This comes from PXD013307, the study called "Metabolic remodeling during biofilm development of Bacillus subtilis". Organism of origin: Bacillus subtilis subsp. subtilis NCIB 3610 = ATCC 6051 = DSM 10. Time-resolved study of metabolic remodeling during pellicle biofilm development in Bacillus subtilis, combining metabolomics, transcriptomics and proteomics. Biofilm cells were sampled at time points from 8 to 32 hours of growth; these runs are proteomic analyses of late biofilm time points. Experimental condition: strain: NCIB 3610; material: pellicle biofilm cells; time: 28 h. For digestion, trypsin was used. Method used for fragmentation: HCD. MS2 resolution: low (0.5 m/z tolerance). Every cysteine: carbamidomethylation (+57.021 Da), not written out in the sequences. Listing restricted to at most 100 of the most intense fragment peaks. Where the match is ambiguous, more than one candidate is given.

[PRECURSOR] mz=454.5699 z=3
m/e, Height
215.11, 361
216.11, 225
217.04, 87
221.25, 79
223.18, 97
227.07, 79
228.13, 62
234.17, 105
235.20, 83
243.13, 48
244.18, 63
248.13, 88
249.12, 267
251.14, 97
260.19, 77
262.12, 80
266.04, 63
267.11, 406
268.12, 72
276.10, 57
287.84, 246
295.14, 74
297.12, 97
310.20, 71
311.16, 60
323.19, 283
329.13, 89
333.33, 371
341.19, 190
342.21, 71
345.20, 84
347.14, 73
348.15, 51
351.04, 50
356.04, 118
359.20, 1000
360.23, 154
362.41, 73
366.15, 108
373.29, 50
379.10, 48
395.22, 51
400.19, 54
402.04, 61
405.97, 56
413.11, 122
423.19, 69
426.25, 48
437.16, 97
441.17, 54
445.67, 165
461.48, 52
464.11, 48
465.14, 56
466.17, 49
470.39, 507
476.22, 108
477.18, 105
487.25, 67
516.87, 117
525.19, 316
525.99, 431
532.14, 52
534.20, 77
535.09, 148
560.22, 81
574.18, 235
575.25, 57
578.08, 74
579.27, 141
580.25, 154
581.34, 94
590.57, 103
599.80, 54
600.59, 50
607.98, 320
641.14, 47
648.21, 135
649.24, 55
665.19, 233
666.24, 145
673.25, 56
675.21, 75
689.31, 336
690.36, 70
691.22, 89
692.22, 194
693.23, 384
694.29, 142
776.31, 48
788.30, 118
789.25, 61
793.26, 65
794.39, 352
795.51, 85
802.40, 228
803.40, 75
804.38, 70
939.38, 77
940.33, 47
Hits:
1. FFQHIDSKPSR | high
PTMs: none; Monoisotopic mass: 1360.6888 Da; Precursor mass error: -0.7 ppm; Share of listed intensity explained: 35%; Backbone bonds with an ion: 9 of 10; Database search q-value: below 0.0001; Stretches of unproven order: S10-R11
Fragment matches:
mz,ion
262.12,y(2)
267.11,a(2)
287.84,y(5)^2+
295.14,b(2)
341.19,y(3)-18
345.20,y(6)^2+
359.20,y(3)
360.23,y(3) isotope
423.19,b(3)
470.39,y(8)^2+
487.25,y(4)
560.22,b(4)
574.18,y(5)
575.25,y(5) isotope
607.98,y(10)^2+
673.25,b(5)
689.31,y(6)
690.36,y(6) isotope
788.30,b(6)
789.25,b(6) isotope
802.40,y(7)
803.40,y(7) isotope
939.38,y(8)
940.33,y(8) isotope